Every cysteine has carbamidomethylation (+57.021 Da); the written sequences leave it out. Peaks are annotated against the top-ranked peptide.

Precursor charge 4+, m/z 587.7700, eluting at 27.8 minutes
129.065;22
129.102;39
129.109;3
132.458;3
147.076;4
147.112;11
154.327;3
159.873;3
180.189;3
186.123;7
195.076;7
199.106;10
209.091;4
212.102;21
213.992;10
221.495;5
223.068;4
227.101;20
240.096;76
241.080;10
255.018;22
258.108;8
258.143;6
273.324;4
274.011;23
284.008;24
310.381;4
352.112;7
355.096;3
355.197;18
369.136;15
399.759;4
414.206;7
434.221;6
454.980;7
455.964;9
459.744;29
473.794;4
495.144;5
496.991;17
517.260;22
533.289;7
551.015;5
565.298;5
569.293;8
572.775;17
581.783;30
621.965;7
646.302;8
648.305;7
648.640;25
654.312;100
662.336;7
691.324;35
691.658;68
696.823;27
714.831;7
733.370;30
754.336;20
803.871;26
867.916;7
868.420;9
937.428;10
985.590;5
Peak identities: 147.112 (y1 +K), 434.221 (y4 +ASE), 533.289 (y5 +V), 662.336 (y6 +E), 733.370 (y7 +A), 459.744 (y9²⁺ +GK), 517.260 (y10²⁺ +D), 581.783 (y11²⁺ +E), 646.302 (y12²⁺ +E), 696.823 (y13²⁺ +T), 754.336 (y14²⁺ +D), 803.871 (y15²⁺ +V), 867.916 (y16²⁺ +K), 621.965 (y17³⁺ +E), 654.312 (y18³⁺ +P), 258.108 (b2 +EQ), 129.102 (y1-H2O), 258.143 (y2-H2O), 572.775 (y11-H2O²⁺), 240.096 (b2-H2O), 241.080 (b2-NH3), 369.136 (b3-H2O), 937.428 (b8-H2O), 186.123 (int. GK), 199.106 (int. EP-CO), 209.091 (int. EP-H2O), 227.101 (int. EP), 355.197 (int. PEK), 569.293 (int. PEKVD), 868.420 (y16²⁺ 13C)
Matches:
  EQEPEKVDTEEDGKAEVASEK selected as M+1, 90%
PTMs: none; Calculated mass: 2346.0711 Da; Intensity explained: 61%; Bond coverage: 16 of 20; Source protein: A-kinase anchor protein 12 (AKAP12, Q02952); Residues: 329-349; Residues the ladder does not order: E1-Q2, G13-K14, A18-E20

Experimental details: The biological source of the sample is Homo sapiens. Cleavage enzyme: trypsin. The method of fragmentation was HCD.